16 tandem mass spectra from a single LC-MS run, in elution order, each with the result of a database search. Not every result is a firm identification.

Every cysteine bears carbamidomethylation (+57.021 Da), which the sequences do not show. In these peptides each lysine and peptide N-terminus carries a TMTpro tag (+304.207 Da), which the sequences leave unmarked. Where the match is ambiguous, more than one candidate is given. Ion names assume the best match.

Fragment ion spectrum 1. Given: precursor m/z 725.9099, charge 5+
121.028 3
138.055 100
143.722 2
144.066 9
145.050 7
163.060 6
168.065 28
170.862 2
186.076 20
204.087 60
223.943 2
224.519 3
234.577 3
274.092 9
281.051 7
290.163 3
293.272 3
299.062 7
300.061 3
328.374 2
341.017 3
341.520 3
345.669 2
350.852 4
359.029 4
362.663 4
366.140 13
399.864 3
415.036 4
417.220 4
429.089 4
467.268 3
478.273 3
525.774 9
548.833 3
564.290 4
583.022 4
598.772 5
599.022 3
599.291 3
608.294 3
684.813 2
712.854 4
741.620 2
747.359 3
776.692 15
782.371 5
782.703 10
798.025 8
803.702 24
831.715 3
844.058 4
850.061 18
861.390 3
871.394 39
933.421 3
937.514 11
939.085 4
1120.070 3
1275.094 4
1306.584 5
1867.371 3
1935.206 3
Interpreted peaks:
oxonium HexNAc fragment 138.055
oxonium HexNAc 204.087
Y1^3+ 871.394
oxonium HexNAc-2H2O 168.065
Y0^3+ 803.702
oxonium HexNAc-H2O 186.076
oxonium HexHexNAc 366.140
b6^2+ 525.774
oxonium HexNAc fragment 144.066
Y1^2+ 1306.584
y5 564.290
b6^3+ 350.852
y4 417.220
b9^2+ 712.854
Y2^3+ 939.085
y6^2+ 362.663
b7^2+ 599.291
b7^3+ 399.864
First choice: RHEEGHM[+15.9949]LN[+1216.4229]CTCFGQGR
Chance of being right: 0.90

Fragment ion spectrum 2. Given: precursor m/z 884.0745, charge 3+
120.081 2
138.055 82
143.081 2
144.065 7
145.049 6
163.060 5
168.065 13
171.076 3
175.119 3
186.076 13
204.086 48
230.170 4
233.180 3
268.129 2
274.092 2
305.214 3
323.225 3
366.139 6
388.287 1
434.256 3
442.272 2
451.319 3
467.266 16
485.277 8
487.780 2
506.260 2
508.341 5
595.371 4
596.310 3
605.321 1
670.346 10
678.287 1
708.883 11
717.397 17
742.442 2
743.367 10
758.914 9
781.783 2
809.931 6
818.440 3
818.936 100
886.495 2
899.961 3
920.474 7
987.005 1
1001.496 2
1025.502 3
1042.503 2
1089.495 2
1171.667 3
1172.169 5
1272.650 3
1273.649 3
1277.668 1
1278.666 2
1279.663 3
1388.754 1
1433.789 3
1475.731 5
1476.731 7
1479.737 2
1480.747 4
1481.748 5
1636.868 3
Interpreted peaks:
Y1^2+ 818.936
oxonium HexNAc fragment 138.055
oxonium HexNAc 204.086
Y0^2+ 717.397
oxonium HexNAc-2H2O 168.065
oxonium HexNAc-H2O 186.076
oxonium HexNAc fragment 144.065
Y2^2+ 920.474
oxonium HexHexNAc 366.139
y2 508.341
y3 595.371
y1 451.319
Y1 1636.868
Y0 1433.789
intact tag 305.214
b1 434.256
y6 886.495
y4 742.442
F immonium 120.081
Y3^2+ 1001.496
b3 605.321
First choice: EN[+1216.4229]GSFSGK
Chance of being right: 0.90

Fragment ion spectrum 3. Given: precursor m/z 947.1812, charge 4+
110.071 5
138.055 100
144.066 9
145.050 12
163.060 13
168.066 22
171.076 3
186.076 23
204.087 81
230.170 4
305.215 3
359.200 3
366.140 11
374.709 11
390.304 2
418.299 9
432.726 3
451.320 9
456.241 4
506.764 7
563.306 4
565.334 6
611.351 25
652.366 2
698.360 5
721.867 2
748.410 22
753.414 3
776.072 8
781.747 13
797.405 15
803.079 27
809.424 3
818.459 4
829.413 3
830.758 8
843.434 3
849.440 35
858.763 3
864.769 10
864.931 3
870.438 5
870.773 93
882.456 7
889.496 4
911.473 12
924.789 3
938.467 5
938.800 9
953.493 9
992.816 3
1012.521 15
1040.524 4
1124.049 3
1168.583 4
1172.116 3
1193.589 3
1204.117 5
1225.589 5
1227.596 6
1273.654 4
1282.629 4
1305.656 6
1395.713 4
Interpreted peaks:
oxonium HexNAc fragment 138.055
Y1^3+ 870.773
oxonium HexNAc 204.087
Y0^3+ 803.079
y2 611.351
oxonium HexNAc-H2O 186.076
oxonium HexNAc-2H2O 168.066
y3 748.410
y5 1012.521
y4 911.473
y3^2+ 374.709
oxonium HexHexNAc 366.140
y1 451.320
Y2^3+ 13C 938.800
b1 418.299
b6 953.493
oxonium HexNAc fragment 144.066
b5 882.456
y5^2+ 506.764
Y1^2+ 1305.656
b2 565.334
H immonium 110.071
Y0^2+ 1204.117
Y2^3+ 938.467
b7 1040.524
y4^2+ 456.241
b9 1282.629
b6-64 889.496
b10 1395.713
b8 1168.583
y6^2+ 563.306
b5-64 818.459
b4 753.414
intact tag 305.215
b3 652.366
a1 390.304
First choice: LM[+15.9949]STEASQN[+1378.4757]ITYHCK
Chance of being right: 0.90

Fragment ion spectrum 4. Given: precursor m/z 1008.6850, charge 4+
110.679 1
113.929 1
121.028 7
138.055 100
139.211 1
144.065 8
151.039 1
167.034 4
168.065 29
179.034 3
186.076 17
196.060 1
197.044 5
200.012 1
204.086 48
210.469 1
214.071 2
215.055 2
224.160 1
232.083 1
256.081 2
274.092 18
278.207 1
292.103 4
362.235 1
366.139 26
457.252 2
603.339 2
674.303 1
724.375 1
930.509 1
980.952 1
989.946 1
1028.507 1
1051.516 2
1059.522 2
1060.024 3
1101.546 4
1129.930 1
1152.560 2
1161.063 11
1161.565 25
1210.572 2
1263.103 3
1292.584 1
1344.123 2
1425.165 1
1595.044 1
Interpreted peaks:
oxonium HexNAc fragment 138.055
oxonium HexNAc 204.086
oxonium HexNAc-2H2O 168.065
oxonium HexHexNAc 366.139
Y1^2+ 13C 1161.565
oxonium NeuAc-H2O 274.092
oxonium HexNAc-H2O 186.076
Y1^2+ 1161.063
oxonium HexNAc fragment 144.065
oxonium NeuAc 292.103
Y0^2+ 13C 1060.024
Y0^2+ 1059.522
y4 457.252
y6 674.303
b1 362.235
y12 1292.584
First choice: GPPGVN[+1913.6770]GTQGFQGCPGQR
Chance of being right: 0.90

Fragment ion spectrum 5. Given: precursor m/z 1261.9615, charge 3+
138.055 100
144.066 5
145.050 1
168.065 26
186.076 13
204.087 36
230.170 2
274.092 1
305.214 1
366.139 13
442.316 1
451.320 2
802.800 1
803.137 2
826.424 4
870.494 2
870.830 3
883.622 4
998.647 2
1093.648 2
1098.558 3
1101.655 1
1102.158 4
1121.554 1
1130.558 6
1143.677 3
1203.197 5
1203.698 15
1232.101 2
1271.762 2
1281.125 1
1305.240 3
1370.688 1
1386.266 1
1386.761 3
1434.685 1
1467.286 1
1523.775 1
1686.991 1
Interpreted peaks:
oxonium HexNAc fragment 138.055
oxonium HexNAc 204.087
oxonium HexNAc-2H2O 168.065
oxonium HexHexNAc 366.139
oxonium HexNAc-H2O 186.076
oxonium HexNAc fragment 144.066
Y1^2+ 1203.197
y2 883.622
Y0^2+ 13C 1102.158
y3 998.647
y5 1271.762
y1 451.320
Y0^2+ 1101.655
y2^2+ 442.316
intact tag 305.214
First choice: N[+1581.5551]VTAQICIDKK
Chance of being right: 0.90

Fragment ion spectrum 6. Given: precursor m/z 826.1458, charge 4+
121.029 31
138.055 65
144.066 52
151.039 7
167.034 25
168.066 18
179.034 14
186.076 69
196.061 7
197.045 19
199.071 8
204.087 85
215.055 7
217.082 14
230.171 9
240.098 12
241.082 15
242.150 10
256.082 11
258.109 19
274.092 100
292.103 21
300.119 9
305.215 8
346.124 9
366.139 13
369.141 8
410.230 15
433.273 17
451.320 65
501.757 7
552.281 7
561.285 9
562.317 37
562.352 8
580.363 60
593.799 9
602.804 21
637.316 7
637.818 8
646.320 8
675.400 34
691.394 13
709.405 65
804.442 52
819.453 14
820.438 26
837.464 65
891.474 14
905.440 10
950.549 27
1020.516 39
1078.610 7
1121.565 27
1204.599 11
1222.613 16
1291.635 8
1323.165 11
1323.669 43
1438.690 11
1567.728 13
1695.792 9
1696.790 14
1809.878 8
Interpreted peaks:
oxonium NeuAc-H2O 274.092
oxonium HexNAc 204.087
oxonium HexNAc-H2O 186.076
oxonium HexNAc fragment 138.055
y1 451.320
y4 837.464
y3 709.405
y2 580.363
oxonium HexNAc fragment 144.066
b4 804.442
b6 1020.516
b2 562.317
b3 675.400
b7 1121.565
y5 950.549
y4-17 820.438
oxonium NeuAc 292.103
internal EQ 258.109
oxonium HexNAc-2H2O 168.066
b1 433.273
b8 1222.613
y4-18^2+ 410.230
b12 13C 1696.790
b5 891.474
y4-18 819.453
internal ES 217.082
oxonium HexHexNAc 366.139
b11 1567.728
y3-18 691.394
internal EQ-18 240.098
b10 1438.690
Y0^2+ 1323.165
b8-18 1204.599
internal QI 242.150
b12 1695.792
internal ESE 346.124
internal ES-18 199.071
intact tag 305.215
y2-18 562.352
b9-18 1291.635
y6 1078.610
First choice: QEIESETTSEEQIQEEK + O-linked sugar of composition HexNAc1Hex1NeuAc1 (+656.228 Da) (site open)
Chance of being right: 0.90

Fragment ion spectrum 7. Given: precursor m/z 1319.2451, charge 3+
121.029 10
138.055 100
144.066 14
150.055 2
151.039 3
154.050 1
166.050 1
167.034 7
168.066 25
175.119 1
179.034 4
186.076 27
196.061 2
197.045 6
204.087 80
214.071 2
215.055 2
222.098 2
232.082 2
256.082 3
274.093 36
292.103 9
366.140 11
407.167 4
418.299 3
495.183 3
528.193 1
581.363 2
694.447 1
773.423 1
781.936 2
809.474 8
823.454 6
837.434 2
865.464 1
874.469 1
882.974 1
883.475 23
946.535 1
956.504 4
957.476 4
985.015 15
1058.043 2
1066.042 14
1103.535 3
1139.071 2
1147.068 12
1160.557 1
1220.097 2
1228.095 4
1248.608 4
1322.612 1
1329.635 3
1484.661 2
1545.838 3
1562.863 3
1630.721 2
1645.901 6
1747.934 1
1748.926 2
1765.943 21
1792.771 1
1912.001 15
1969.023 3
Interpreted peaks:
oxonium HexNAc fragment 138.055
oxonium HexNAc 204.087
oxonium NeuAc-H2O 274.093
oxonium HexNAc-H2O 186.076
oxonium HexNAc-2H2O 168.066
Y1^2+ 883.475
Y1 1765.943
Y2^2+ 985.015
Y1+Fuc 1912.001
oxonium HexNAc fragment 144.066
Y3^2+ 1066.042
Y4^2+ 1147.068
oxonium HexHexNAc 366.140
oxonium NeuAc 292.103
b4 809.474
Y5^2+ 1228.095
Y1+Fuc^2+ 956.504
Y0 1562.863
b1 418.299
Y2 1969.023
Y2+Fuc^2+ 1058.043
b2 581.363
Y0^2+ 781.936
b3 694.447
y1 175.119
oxonium Hex2HexNAc 528.193
b5 946.535
First choice: LYLDHNN[+2391.8569]LTR with an M+1 precursor
Chance of being right: 0.90

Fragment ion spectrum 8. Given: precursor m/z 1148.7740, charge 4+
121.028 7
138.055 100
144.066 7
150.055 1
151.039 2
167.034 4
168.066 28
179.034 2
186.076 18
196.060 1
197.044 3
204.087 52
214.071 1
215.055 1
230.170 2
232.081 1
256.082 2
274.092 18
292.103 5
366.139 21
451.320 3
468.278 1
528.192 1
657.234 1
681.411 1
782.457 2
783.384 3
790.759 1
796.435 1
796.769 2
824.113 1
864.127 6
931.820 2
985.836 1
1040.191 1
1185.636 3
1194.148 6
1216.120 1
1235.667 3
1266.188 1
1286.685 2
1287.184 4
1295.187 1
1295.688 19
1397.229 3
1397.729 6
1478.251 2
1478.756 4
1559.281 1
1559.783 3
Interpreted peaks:
oxonium HexNAc fragment 138.055
oxonium HexNAc 204.087
oxonium HexNAc-2H2O 168.066
oxonium HexHexNAc 366.139
Y1^2+ 1295.688
oxonium NeuAc-H2O 274.092
oxonium HexNAc-H2O 186.076
oxonium HexNAc fragment 144.066
Y1^3+ 864.127
Y2^2+ 13C 1397.729
Y0^2+ 1194.148
oxonium NeuAc 292.103
Y3^2+ 13C 1478.756
b4 783.384
Y4^2+ 13C 1559.783
Y2^2+ 1397.229
y1 451.320
Y0^3+ 13C 796.769
y4 782.457
Y2^3+ 931.820
Y3^2+ 1478.251
oxonium HexHexNAcNeuAc 657.234
Y4^2+ 1559.281
oxonium Hex2HexNAc 528.192
Y0^3+ 796.435
y3 681.411
b1 468.278
Y3^3+ 985.836
First choice: YAEDKFN[+2204.7724]ETTEK
Chance of being right: 0.90

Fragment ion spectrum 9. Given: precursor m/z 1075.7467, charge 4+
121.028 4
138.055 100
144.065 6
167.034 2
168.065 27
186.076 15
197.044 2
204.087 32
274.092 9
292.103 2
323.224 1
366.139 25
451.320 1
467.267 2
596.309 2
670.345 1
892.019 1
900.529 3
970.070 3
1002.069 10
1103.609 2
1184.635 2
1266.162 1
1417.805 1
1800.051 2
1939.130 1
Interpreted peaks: -
First choice: no confident match

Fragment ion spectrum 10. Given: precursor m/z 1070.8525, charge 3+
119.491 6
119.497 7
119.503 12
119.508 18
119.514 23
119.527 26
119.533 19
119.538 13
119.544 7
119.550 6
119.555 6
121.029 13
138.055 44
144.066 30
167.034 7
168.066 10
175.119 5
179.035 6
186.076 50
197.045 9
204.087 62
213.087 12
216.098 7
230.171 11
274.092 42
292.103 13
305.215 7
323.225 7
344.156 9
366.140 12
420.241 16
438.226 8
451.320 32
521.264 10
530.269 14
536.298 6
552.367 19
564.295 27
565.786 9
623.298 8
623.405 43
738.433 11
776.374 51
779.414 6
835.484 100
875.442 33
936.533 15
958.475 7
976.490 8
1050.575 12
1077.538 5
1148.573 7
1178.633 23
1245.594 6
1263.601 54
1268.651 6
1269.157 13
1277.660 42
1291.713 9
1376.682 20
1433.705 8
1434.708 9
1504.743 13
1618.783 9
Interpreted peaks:
y5 835.484
oxonium HexNAc 204.087
b10 1263.601
b5 776.374
oxonium HexNAc-H2O 186.076
oxonium HexNAc fragment 138.055
y3 623.405
oxonium NeuAc-H2O 274.092
Y0^2+ 1277.660
b6 875.442
y1 451.320
oxonium HexNAc fragment 144.066
b3 564.295
y9 1178.633
b11 1376.682
y2 552.367
b1 420.241
y6 936.533
b13 1504.743
oxonium NeuAc 292.103
y7 1050.575
oxonium HexHexNAc 366.140
internal PD 213.087
y4 738.433
oxonium HexNAc-2H2O 168.066
b12 13C 1434.708
b14 1618.783
internal GANT 344.156
y10 1291.713
b7 976.490
b12 1433.705
intact tag 305.215
b9 1148.573
b7-18 958.475
internal NT 216.098
a3 536.298
b10-18 1245.594
b8 1077.538
First choice: DGSPDVTTADIGANTPDATK and O-linked sugar of composition HexNAc1Hex1NeuAc1 (+656.228 Da), position not fixed by the fragments
Chance of being right: 0.90

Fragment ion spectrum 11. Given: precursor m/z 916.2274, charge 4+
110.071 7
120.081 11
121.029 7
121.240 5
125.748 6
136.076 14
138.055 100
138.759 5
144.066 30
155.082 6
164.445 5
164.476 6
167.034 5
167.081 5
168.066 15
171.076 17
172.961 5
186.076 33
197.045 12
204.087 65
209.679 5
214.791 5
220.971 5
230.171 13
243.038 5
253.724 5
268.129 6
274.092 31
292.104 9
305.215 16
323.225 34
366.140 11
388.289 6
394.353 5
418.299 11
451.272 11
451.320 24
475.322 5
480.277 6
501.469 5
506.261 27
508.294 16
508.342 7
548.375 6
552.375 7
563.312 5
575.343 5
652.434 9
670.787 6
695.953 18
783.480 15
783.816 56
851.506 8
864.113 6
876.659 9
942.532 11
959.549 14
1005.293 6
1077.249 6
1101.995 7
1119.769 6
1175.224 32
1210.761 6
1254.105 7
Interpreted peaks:
oxonium HexNAc fragment 138.055
oxonium HexNAc 204.087
Y0^3+ 783.816
oxonium HexNAc-H2O 186.076
Y0^2+ 1175.224
oxonium NeuAc-H2O 274.092
oxonium HexNAc fragment 144.066
y1 451.320
b8^2+ 695.953
intact tag 305.215
oxonium HexNAc-2H2O 168.066
y6 959.549
y6-17 942.532
b1 418.299
oxonium HexHexNAc 366.140
b7^2+ 652.434
oxonium NeuAc 292.104
Y1^3+ 851.506
b5^2+ 552.375
internal GP 155.082
y6^2+ 480.277
b2 475.322
First choice: IGPKVSLSPGPEQK + O-linked sugar of composition HexNAc2Hex2NeuAc2 (+1312.455 Da) (site open)
Chance of being right: 0.90

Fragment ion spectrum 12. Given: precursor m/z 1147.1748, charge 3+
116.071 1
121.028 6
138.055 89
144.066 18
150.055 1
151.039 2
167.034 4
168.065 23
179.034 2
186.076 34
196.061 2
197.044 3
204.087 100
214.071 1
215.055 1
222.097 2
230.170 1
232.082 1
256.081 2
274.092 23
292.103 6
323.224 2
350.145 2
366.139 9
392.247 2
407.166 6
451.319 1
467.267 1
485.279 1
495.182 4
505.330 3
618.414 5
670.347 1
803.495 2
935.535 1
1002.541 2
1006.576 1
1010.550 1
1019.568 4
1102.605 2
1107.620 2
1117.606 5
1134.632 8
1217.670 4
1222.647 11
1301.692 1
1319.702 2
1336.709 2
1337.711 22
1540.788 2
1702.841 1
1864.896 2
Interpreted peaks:
oxonium HexNAc 204.087
oxonium HexNAc fragment 138.055
oxonium HexNAc-H2O 186.076
oxonium HexNAc-2H2O 168.065
Y1 1337.711
oxonium HexNAc fragment 144.066
oxonium HexHexNAc 366.139
Y0 1134.632
b3 618.414
b7 1019.568
b2 505.330
b5 803.495
Y2 1540.788
Y4 1864.896
b7-17 1002.541
b1 392.247
Y3 1702.841
y1 116.071
First choice: SIINATDP carrying about 2305 Da of N-glycan of unsettled composition
Chance of being right: 0.90

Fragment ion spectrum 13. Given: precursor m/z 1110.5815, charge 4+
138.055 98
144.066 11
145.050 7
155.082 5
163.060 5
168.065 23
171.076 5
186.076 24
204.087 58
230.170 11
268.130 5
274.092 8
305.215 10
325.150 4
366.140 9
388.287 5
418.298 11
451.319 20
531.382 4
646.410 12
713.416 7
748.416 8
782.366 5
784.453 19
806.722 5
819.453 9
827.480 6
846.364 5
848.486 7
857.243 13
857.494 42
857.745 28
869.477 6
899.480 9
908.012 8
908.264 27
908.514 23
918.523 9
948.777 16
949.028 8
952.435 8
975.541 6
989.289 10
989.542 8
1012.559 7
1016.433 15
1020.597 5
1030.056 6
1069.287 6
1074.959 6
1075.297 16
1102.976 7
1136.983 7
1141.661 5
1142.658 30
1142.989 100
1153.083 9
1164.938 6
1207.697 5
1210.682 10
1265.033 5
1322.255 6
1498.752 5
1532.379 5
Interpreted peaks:
Y1^3+ 13C 1142.989
oxonium HexNAc fragment 138.055
oxonium HexNAc 204.087
Y1^4+ 13C 857.494
Y1^3+ 1142.658
Y1^4+ 13C2 857.745
Y2^4+ 13C 908.264
oxonium HexNAc-H2O 186.076
y10^2+ 908.514
oxonium HexNAc-2H2O 168.065
y1 451.319
y4 784.453
Y0^3+ 13C 1075.297
Y1^4+ 857.243
b3 646.410
b1 418.298
oxonium HexNAc fragment 144.066
intact tag 305.215
oxonium HexHexNAc 366.140
y5 899.480
Y2^4+ 908.012
y3 713.416
y6 1012.559
Y0^3+ 1074.959
b2 531.382
First choice: LIDNN[+1216.4229]KTEKEILDAFDK
Chance of being right: 0.90

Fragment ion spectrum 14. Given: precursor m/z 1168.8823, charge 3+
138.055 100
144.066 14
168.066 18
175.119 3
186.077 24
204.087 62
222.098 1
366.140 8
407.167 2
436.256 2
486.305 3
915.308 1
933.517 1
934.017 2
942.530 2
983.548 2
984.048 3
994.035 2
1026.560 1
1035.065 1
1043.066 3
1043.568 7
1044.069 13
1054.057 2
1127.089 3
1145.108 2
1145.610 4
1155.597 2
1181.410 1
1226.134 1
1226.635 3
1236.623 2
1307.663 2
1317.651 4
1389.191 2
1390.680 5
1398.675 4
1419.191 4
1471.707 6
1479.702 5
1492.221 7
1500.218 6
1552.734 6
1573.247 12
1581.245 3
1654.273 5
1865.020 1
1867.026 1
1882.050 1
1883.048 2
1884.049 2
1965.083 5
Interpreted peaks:
oxonium HexNAc fragment 138.055
oxonium HexNAc 204.087
oxonium HexNAc-H2O 186.077
oxonium HexNAc-2H2O 168.066
oxonium HexNAc fragment 144.066
oxonium HexHexNAc 366.140
y4 486.305
y1 175.119
Y1^2+ 1043.066
Y0 13C2 1884.049
b1 436.256
Y0 13C 1883.048
Y0 1882.050
First choice: MIEN[+1622.5816]GSLSFLPTLR
Chance of being right: 0.90

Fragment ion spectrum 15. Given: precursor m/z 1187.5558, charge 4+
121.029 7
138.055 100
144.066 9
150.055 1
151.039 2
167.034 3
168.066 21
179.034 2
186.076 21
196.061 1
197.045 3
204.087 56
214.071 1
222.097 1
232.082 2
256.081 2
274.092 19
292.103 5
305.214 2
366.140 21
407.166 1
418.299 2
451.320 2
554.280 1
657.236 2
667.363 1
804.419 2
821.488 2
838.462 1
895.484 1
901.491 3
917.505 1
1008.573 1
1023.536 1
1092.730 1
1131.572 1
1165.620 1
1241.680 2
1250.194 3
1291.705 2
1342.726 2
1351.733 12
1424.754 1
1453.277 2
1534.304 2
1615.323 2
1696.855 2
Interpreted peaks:
oxonium HexNAc fragment 138.055
oxonium HexNAc 204.087
oxonium HexNAc-H2O 186.076
oxonium HexHexNAc 366.140
oxonium HexNAc-2H2O 168.066
oxonium NeuAc-H2O 274.092
Y1^2+ 1351.733
oxonium HexNAc fragment 144.066
oxonium NeuAc 292.103
Y0^2+ 1250.194
Y1^3+ 901.491
Y4^2+ 1615.323
y6 804.419
Y2^2+ 1453.277
b1 418.299
Y3^2+ 1534.304
oxonium HexHexNAcNeuAc 657.236
intact tag 305.214
y4 554.280
y9 1165.620
b5 838.462
b6 895.484
Y1+Fuc^2+ 1424.754
y7 917.505
y5 667.363
b7 1008.573
First choice: LGSFEGLVNLTFIHLQHNR with an N-glycan of about 2247 Da, composition not settled, taking the precursor as the M+1 isotope peak
Chance of being right: 0.90

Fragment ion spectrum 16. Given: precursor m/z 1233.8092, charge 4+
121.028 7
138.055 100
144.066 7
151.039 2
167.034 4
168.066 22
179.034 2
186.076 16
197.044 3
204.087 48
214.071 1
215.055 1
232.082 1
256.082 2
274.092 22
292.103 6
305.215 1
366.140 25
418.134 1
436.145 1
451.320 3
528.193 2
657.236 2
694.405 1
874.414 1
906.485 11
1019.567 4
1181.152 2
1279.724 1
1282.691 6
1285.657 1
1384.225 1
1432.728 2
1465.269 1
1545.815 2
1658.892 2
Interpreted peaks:
oxonium HexNAc fragment 138.055
oxonium HexNAc 204.087
oxonium HexHexNAc 366.140
oxonium NeuAc-H2O 274.092
oxonium HexNAc-2H2O 168.066
oxonium HexNAc-H2O 186.076
y5 906.485
oxonium HexNAc fragment 144.066
oxonium NeuAc 292.103
Y1^2+ 1282.691
y6 1019.567
y1 451.320
oxonium HexHexNAcNeuAc 657.236
Y0^2+ 1181.152
oxonium Hex2HexNAc 528.193
y8 1279.724
Y2^2+ 1384.225
y3 694.405
intact tag 305.215
First choice: YTGN[+2569.9046]ASALFILPDQDK with an M+1 precursor
Chance of being right: 0.90

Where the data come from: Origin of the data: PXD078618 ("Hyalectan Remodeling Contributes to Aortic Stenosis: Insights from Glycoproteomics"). The material is from Homo sapiens. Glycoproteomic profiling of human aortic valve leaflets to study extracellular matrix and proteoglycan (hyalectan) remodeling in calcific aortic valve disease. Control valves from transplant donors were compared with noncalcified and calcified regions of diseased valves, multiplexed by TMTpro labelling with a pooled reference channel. Recorded for this sample: material: aortic valve leaflet; extract: guanidine HCl extract, glycopeptide enriched (HILIC-Z); multiplexed groups: control valve, noncalcified and calcified regions of diseased valve, pooled reference. enzyme=trypsin. MS instrument: Orbitrap Ascend | fragmentation: HCD.